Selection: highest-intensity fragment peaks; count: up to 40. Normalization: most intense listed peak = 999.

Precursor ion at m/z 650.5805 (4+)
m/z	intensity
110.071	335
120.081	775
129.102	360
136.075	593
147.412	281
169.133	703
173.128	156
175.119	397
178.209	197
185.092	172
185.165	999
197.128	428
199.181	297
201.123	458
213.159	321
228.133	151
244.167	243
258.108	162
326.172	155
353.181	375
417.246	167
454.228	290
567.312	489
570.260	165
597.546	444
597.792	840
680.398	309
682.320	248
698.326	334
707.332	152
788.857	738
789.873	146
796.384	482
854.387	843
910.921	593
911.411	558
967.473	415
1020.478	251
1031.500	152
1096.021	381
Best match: LVPVEQLLMYQQHTSHYDLER
Confidence in the match: high
Mods: none; Calculated mass: 2598.2901 Da; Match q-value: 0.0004; Observed mass: 2598.293 Da
Matched peaks: 185.165 (a2) | 854.387 (y13(2+)) | 597.792 (y19(4+) isotope) | 788.857 (y12(2+)) | 169.133 (internal VP-28) | 910.921 (y14(2+)) | 136.075 (immonium Y) | 911.411 (y14(2+) isotope) | 567.312 (internal PVEQL) | 796.384 (y19(3+)) | 597.546 (y19(4+)) | 197.128 (internal VP) | 967.473 (y15(2+)) | 175.119 (y1) | 1096.021 (y17(2+)) | 110.071 (immonium H) | 698.326 (y11-18(2+)) | 213.159 (b2) | 680.398 (internal PVEQLL) | 454.228 (internal PVEQ) | 1020.478 (y8) | 417.246 (y3) | 570.260 (y9-18(2+)) | 258.108 (internal EQ) | 326.172 (internal PVE) | 1031.500 (y16(2+)) | 707.332 (y11(2+))

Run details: Sample details: run type: standard; material: synthetic tryptic peptide pool. The peptide ions were fragmented by HCD; the mass spectrometer was Orbitrap Fusion ETD. These are synthetic peptides, not a digest.